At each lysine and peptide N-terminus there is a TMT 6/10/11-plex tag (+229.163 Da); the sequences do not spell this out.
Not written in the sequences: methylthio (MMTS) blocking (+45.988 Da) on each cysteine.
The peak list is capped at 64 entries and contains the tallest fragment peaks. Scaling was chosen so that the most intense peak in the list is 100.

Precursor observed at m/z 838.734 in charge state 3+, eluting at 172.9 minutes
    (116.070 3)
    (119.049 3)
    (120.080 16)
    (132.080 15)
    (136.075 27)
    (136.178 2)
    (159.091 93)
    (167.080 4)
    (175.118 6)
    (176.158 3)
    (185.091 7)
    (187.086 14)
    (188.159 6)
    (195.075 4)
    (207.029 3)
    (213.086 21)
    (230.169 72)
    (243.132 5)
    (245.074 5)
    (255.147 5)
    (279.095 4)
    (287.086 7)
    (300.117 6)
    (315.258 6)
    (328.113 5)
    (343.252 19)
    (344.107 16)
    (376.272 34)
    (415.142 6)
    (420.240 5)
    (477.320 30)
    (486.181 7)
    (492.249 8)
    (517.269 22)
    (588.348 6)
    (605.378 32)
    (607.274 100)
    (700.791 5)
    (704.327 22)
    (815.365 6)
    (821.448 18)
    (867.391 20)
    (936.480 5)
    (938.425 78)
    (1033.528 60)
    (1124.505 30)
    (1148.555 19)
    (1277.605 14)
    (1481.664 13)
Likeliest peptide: ICDPYAWLEDPDSEQTK [secure]
Modifications: only the fixed ones
Molecular formula: C105[13C]8H170N22[15N]2O36S2
Calculated mass: 2513.1860 Da
Share of listed intensity explained: 85%
Bonds covered: 15 of 16
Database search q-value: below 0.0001
Organism: Rattus norvegicus
Stretches of unproven order: S13-E14
Fragment matches: 136.075 imm Y, 159.091 imm W, 185.091 int. DP-CO, 213.086 int. DP, 230.169 tag ion, 243.132 int. LE, 245.074 int. ED, 300.117 int. PDS, 315.258 a1, 328.113 int. DPD, 343.252 b1, 376.272 y1, 415.142 int. DPDS, 477.320 y2, 492.249 b2, 517.269 y7 2+, 588.348 y3-NH3, 605.378 y3, 607.274 b3, 704.327 b4, 821.448 y5, 867.391 b5, 936.480 y6, 938.425 b6, 1033.528 y7, 1124.505 b7, 1148.555 y8, 1277.605 y9, 1481.664 b10

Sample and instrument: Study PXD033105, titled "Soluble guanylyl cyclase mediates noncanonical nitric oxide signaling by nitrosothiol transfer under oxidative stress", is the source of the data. The study's record names Mus musculus and Rattus norvegicus. Cleaved with trypsin. Tandem mass spectra were obtained on Q Exactive HF.